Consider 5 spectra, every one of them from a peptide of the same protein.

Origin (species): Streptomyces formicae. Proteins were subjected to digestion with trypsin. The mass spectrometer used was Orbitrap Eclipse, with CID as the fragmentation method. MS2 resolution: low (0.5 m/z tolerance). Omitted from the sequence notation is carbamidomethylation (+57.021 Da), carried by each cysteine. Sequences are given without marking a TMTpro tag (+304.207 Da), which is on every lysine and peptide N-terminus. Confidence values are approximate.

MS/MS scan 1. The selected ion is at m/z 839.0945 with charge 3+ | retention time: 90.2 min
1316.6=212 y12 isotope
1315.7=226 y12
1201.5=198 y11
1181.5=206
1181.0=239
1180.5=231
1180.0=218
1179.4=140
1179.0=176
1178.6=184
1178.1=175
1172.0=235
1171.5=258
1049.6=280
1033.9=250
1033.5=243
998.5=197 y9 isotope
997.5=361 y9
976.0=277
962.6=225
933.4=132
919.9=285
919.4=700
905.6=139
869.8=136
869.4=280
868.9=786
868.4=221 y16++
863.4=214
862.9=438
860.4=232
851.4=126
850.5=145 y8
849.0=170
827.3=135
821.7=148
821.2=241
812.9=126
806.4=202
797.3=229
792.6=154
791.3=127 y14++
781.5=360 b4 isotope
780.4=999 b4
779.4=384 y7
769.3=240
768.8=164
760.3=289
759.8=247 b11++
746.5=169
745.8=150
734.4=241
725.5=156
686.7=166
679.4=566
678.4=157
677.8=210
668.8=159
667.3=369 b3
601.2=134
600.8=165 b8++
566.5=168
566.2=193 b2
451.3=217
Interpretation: NFTLPGHENGFFAGATLFDR
Estimated confidence: very high, 99%

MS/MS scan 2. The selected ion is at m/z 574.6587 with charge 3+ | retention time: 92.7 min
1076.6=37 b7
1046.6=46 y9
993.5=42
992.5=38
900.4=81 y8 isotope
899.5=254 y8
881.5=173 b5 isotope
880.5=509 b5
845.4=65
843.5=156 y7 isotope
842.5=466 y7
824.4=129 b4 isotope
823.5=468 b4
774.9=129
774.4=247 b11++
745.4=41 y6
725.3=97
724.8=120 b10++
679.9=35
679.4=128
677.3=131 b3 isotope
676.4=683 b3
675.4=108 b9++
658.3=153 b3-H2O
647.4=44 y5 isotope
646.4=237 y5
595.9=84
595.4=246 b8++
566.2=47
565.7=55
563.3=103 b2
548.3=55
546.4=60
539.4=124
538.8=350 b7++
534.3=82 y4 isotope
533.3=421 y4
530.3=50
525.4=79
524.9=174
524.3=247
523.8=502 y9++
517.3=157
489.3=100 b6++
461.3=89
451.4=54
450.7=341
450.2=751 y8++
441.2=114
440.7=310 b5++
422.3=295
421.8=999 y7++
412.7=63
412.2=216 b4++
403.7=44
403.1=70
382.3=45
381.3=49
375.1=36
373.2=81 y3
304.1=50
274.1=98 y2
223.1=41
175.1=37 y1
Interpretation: EEIFGPVLCVVR
Estimated confidence: very high, 99%

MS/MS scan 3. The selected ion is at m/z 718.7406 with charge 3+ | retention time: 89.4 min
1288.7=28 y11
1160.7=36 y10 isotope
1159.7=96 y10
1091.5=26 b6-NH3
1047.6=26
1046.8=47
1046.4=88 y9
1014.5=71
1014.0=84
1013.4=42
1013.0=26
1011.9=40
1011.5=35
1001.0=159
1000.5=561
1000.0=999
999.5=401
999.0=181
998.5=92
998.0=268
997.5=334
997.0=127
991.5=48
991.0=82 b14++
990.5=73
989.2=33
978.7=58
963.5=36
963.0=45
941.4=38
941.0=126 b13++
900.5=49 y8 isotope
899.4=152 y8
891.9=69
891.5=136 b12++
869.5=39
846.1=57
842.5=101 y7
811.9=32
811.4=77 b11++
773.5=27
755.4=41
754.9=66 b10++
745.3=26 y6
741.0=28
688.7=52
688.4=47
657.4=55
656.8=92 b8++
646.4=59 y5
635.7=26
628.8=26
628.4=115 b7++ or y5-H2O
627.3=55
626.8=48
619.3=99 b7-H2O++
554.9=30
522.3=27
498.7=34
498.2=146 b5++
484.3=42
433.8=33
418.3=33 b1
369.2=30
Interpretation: IYREEIFGPVLCVVR
Estimated confidence: very high, 99%

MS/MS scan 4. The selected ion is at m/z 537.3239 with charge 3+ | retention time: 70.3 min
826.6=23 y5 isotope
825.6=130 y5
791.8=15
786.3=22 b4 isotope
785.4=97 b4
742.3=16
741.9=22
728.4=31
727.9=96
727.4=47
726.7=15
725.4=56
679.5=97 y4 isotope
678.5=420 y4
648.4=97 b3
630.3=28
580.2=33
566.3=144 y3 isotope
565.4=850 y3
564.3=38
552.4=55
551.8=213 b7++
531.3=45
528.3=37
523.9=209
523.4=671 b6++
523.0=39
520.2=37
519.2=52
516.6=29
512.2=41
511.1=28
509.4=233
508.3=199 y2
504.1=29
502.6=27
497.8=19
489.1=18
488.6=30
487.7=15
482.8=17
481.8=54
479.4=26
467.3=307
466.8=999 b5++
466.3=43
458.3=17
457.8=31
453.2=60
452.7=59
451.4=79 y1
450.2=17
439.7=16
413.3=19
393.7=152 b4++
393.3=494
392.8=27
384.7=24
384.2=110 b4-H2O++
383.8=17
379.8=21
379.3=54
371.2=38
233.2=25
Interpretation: ELTHFIGGK
Estimated confidence: very high, 99%

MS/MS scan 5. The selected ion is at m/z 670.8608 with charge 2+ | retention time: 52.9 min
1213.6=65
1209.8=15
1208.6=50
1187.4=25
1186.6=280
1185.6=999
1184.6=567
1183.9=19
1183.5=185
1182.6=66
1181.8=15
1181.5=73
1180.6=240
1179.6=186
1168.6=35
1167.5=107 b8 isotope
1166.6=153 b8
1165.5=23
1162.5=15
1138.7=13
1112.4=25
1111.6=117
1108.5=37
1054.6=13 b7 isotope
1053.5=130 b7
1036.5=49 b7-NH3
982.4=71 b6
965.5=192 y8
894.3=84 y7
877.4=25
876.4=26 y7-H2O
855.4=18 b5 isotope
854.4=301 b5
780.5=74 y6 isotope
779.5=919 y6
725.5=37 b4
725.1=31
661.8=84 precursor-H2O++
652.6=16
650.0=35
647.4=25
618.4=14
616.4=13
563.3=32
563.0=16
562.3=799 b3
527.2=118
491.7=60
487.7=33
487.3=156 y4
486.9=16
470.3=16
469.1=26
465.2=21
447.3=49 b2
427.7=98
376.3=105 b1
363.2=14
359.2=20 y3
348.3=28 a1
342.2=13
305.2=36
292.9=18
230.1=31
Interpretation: AADYEQALR
Estimated confidence: very high, 99%

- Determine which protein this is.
  methylmalonate-semialdehyde dehydrogenase (CoA acylating) (KY5_7614, A0A291QM61).

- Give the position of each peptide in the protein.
  ELTHFIGGK (4-12), NFTLPGHENGFFAGATLFDR (354-373), IYREEIFGPVLCVVR (380-394), EEIFGPVLCVVR (383-394), AADYEQALR (395-403).

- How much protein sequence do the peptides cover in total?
  Coverage by residue: 53 of 499 (11%).